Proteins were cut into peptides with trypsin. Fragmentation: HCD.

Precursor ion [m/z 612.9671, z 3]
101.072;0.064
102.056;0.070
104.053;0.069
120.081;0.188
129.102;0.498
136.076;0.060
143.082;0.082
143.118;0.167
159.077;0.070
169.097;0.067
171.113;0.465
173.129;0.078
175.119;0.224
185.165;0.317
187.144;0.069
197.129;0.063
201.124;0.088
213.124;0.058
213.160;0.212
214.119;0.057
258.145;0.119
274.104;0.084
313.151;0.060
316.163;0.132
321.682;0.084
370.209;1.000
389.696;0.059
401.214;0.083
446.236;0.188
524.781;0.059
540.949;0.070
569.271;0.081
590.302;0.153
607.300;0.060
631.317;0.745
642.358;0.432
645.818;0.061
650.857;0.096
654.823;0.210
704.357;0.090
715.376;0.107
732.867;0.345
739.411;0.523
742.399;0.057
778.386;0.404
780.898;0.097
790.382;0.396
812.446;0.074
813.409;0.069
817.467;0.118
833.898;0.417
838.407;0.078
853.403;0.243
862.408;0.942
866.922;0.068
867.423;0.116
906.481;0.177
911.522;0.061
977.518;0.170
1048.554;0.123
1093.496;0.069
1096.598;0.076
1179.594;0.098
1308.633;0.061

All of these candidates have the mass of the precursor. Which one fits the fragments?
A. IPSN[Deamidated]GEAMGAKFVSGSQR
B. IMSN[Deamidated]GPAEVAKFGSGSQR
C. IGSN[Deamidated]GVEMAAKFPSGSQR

Option C. b and y ions that find a matching peak: 2 for A, 2 for B and 20 for C.

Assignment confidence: 99%
Matched peaks:
  175.12 y1+
  631.32 y6+
  316.16 y6++
  778.39 y7+
  389.70 y7++
  906.48 y8+
  977.52 y9+
  1048.55 y10+
  524.78 y10++
  1179.59 y11+
  590.30 y11++
  1308.63 y12+
  654.82 y12++
  704.36 y13++
  732.87 y14++
  790.38 y15++
  833.90 y16++
  862.41 y17++
  171.11 b2+
  258.15 b3+
  645.82 y12-H2O++
  853.40 y17-H2O++
  143.12 a2+
  607.30 precursor-NH3+++
  143.08 AA internal
  101.07 imm Q
  102.06 imm E
  104.05 imm M
  120.08 imm F